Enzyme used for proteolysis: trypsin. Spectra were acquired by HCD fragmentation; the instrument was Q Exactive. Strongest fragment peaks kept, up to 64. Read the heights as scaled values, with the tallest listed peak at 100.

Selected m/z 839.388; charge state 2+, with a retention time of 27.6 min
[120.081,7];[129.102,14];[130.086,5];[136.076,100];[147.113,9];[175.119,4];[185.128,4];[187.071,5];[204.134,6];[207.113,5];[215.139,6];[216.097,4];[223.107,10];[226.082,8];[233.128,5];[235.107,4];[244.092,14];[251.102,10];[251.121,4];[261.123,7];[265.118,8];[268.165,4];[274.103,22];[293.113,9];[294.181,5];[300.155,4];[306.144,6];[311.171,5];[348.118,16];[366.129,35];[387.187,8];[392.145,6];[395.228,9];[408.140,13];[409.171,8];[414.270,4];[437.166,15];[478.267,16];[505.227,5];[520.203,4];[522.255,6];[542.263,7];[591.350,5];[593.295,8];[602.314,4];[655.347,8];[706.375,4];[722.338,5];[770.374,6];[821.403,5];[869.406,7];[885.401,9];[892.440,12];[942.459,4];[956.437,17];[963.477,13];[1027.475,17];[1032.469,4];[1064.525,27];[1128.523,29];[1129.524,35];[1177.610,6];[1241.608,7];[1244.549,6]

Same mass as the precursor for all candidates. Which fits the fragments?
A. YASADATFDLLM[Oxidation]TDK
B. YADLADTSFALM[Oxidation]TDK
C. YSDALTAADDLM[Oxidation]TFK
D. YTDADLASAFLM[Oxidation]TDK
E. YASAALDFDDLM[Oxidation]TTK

(C)
b and y ions that find a matching peak: 3 for A, 3 for B, 15 for C, 3 for D and 3 for E.

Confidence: confident
Matched peaks: 147.113 y1, 294.181 y2, 395.228 y3, 542.263 y4, 655.347 y5, 770.374 y6, 885.401 y7, 956.437 y8, 1027.475 y9, 1128.523 y10, 1241.608 y11, 251.102 b2, 366.129 b3, 437.166 b4, 722.338 b7, 129.102 y1-H2O, 130.086 y1-NH3, 591.350 y5-CH4SO, 706.375 y6-CH4SO, 821.403 y7-CH4SO, 892.440 y8-CH4SO, 963.477 y9-CH4SO, 1064.525 y10-CH4SO, 1177.610 y11-CH4SO, 348.118 b3-H2O, 223.107 a2, 409.171 a4, 185.128 int. AL, 187.071 int. DA, 215.139 int. LT, 274.103 int. SDA, 300.155 int. DAL, 387.187 int. SDAL, 120.081 imm. F, 136.076 imm. Y
Apparently also in the isolation window: AAYEDPYFEDSLMK (2+), giving 306.144 b3, 478.267 y4, 593.295 y5, 869.406 y7, 1032.469 y8, 1129.524 y9, 1244.549 y10